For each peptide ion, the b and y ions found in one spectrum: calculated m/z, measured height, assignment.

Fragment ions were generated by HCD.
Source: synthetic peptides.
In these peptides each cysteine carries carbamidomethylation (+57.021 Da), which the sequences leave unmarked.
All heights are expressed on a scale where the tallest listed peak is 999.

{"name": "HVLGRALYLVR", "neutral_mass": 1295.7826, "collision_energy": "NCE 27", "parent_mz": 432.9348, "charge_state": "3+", "data": {"175.119": [70, "y(1)"], "237.135": [160, "b(2)"], "282.174": [20, "b(5)++"], "332.213": [20, "y(5)++"], "387.271": [20, "y(3)"], "455.767": [30, "b(8)++"], "474.293": [70, "y(8)++"], "512.309": [40, "b(9)++"], "530.835": [999, "y(9)++"], "550.335": [50, "y(4)"], "580.369": [699, "y(10)++"], "663.419": [10, "y(5)"], "734.456": [20, "y(6)"]}}

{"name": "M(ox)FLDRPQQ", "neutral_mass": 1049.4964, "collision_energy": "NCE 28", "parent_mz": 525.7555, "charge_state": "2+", "data": {"147.076": [140, "y(1)"], "275.135": [20, "y(2)"], "295.111": [290, "b(2)"], "372.188": [110, "y(3)"], "408.195": [220, "b(3)"], "452.721": [60, "b(7)++"], "523.222": [20, "b(4)"], "528.289": [110, "y(4)"], "643.316": [699, "y(5)"], "679.323": [100, "b(5)"], "756.400": [999, "y(6)"], "903.468": [210, "y(7)"], "904.435": [200, "b(7)"]}}

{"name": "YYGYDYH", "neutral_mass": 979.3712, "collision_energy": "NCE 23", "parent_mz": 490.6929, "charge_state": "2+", "data": {"156.077": [120, "y(1)"], "319.140": [100, "y(2)"], "327.134": [160, "b(2)"], "384.155": [30, "b(3)"], "409.161": [30, "y(6)++"], "434.167": [30, "y(3)"], "597.230": [50, "y(4)"], "654.252": [999, "y(5)"], "817.315": [260, "y(6)"]}}

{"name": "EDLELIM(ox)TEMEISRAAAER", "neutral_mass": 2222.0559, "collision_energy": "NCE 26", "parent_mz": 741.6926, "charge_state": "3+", "data": {"175.119": [30, "y(1)"], "245.077": [160, "b(2)"], "358.161": [130, "b(3)"], "380.707": [20, "y(7)++"], "487.203": [130, "b(4)"], "501.770": [20, "y(9)++"], "567.290": [50, "y(10)++"], "600.288": [120, "b(5)"], "631.812": [80, "y(11)++"], "682.335": [200, "y(12)++"], "713.372": [50, "b(6)"], "755.853": [999, "y(13)++"], "812.395": [919, "y(14)++"], "868.937": [689, "y(15)++"], "924.940": [20, "b(16)++"], "933.458": [370, "y(16)++"], "990.000": [110, "y(17)++"], "1047.514": [40, "y(18)++"]}}

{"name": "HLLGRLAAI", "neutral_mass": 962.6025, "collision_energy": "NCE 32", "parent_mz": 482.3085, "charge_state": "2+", "data": {"132.102": [30, "y(1)"], "203.139": [20, "y(2)"], "251.150": [480, "b(2)"], "289.182": [20, "b(5)++"], "345.724": [20, "b(6)++"], "364.234": [30, "b(3)"], "381.243": [70, "b(7)++"], "416.761": [80, "b(8)++"], "600.383": [260, "y(6)"], "713.467": [999, "y(7)"], "761.478": [20, "b(7)"], "826.551": [490, "y(8)"], "832.515": [20, "b(8)"]}}

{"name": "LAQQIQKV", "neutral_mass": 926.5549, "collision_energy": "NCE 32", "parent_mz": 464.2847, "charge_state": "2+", "data": {"118.086": [290, "y(1)"], "185.128": [609, "b(2)"], "246.181": [999, "y(2)"], "313.187": [310, "b(3)"], "372.224": [80, "y(6)++"], "374.240": [370, "y(3)"], "441.246": [460, "b(4)"], "487.324": [390, "y(4)"], "554.330": [130, "b(5)"], "615.382": [380, "y(5)"], "682.388": [80, "b(6)"], "743.441": [539, "y(6)"], "814.478": [799, "y(7)"]}}

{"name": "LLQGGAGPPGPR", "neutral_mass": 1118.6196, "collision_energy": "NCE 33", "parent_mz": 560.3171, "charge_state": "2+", "data": {"175.119": [10, "y(1)"], "227.175": [230, "b(2)"], "272.172": [30, "y(2)"], "290.664": [40, "y(6)++"], "329.193": [70, "y(3)"], "355.234": [60, "b(3)"], "412.255": [30, "b(4)"], "426.246": [170, "y(4)"], "447.233": [90, "y(10)++"], "469.277": [10, "b(5)"], "503.775": [30, "y(11)++"], "523.299": [310, "y(5)"], "580.320": [410, "y(6)"], "651.357": [110, "y(7)"], "708.379": [240, "y(8)"], "765.400": [999, "y(9)"], "893.459": [529, "y(10)"], "1006.543": [30, "y(11)"]}}

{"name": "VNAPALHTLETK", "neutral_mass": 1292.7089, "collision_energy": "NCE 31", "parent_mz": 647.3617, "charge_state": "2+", "data": {"147.113": [100, "y(1)"], "214.119": [919, "b(2)"], "248.160": [280, "y(2)"], "285.156": [280, "b(3)"], "352.198": [10, "b(7)++"], "364.701": [10, "y(6)++"], "377.203": [40, "y(3)"], "382.208": [10, "b(4)"], "421.243": [40, "y(7)++"], "453.246": [30, "b(5)"], "456.761": [50, "y(8)++"], "490.287": [90, "y(4)"], "505.287": [889, "y(9)++"], "540.806": [350, "y(10)++"], "566.330": [30, "b(6)"], "591.335": [190, "y(5)"], "597.828": [120, "y(11)++"], "703.389": [30, "b(7)"], "728.394": [350, "y(6)"], "804.436": [20, "b(8)"], "841.478": [170, "y(7)"], "912.515": [180, "y(8)"], "917.520": [30, "b(9)"], "1009.568": [999, "y(9)"], "1046.563": [70, "b(10)"], "1080.605": [240, "y(10)"], "1147.611": [20, "b(11)"], "1194.648": [50, "y(11)"]}}